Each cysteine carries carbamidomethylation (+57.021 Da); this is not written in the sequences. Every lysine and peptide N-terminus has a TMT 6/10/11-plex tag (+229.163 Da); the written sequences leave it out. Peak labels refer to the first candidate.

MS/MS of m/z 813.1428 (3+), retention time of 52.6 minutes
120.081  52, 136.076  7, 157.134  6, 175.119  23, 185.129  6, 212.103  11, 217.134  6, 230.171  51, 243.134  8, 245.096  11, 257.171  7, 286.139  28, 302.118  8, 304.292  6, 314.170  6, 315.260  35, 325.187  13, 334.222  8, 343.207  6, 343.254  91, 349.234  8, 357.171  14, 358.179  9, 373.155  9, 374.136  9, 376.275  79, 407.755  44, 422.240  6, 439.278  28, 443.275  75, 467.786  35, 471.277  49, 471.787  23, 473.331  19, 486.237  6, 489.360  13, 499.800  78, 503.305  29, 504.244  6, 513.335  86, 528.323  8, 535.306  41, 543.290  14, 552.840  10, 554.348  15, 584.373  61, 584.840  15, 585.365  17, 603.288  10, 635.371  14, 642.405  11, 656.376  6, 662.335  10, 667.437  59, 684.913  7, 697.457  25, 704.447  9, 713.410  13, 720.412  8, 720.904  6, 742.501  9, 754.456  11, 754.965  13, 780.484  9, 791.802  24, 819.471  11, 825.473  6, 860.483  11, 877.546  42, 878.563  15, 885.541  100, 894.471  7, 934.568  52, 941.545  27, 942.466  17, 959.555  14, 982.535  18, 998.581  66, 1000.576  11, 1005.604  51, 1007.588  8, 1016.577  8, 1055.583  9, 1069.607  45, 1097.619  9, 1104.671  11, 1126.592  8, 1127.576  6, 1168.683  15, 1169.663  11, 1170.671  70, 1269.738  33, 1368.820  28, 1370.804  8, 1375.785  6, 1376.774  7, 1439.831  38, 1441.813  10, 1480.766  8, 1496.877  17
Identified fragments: F immonium = 120.081, AI-CO internal = 157.134, AI internal = 185.129, PN internal = 212.103, intact tag = 230.171, PM[+15.9949] internal = 245.096, y(2)++ = 257.171, IGD internal = 286.139, GPM[+15.9949] internal = 302.118, DVV internal = 314.170, a(1) = 315.260, PNI internal = 325.187, b(1) = 343.254, y(4)++ = 349.234, PM[+15.9949]L internal = 358.179, AGPM[+15.9949] internal = 373.155, y(1) = 376.275, y(6)-CH4SO++ = 439.278, y(6)++ = 471.277, y(8)-CH4SO++ = 503.305, y(2) = 513.335, y(8)++ = 535.306, PNIFA internal = 543.290, y(9)-CH4SO++ = 552.840, b(3) = 554.348, y(3) = 584.373, y(9)++ = 584.840, PNIFAI internal = 656.376, b(4) = 667.437, y(4) = 697.457, y(6)-CH4SO = 877.546, b(6) = 885.541, y(7)-CH4SO = 934.568, y(6) = 941.545, y(7) = 998.581, y(8)-CH4SO = 1005.604, y(8) = 1069.607, y(9)-CH4SO = 1104.671, y(9) = 1168.683, b(9) = 1170.671, b(10) = 1269.738, b(11) = 1368.820, y(12)-CH4SO = 1375.785, b(12) = 1439.831, b(13) = 1496.877
Candidates:
#1 IPNIFAIGDVVAGPM[+15.9949]LAHK (0.99)
Chemical formula: C107[13C]8H187N25[15N]2O28S
Matched intensity: 66%
Backbone bonds with an ion: 13 of 18
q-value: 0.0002
Species: Rattus norvegicus
Neutral mass: 2436.407 Da
Residues whose order the peaks leave open: P2-N3, F5-A6, I7-D9, P14-M15

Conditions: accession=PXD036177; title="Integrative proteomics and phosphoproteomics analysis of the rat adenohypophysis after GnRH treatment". Source organism: Rattus norvegicus. Sample conditions: material: adenohypophysis; multiplexed conditions: negative control and GnRH (gonadorelin) treated. Protein digestion was performed with trypsin. Acquisition: HCD on Q Exactive HF.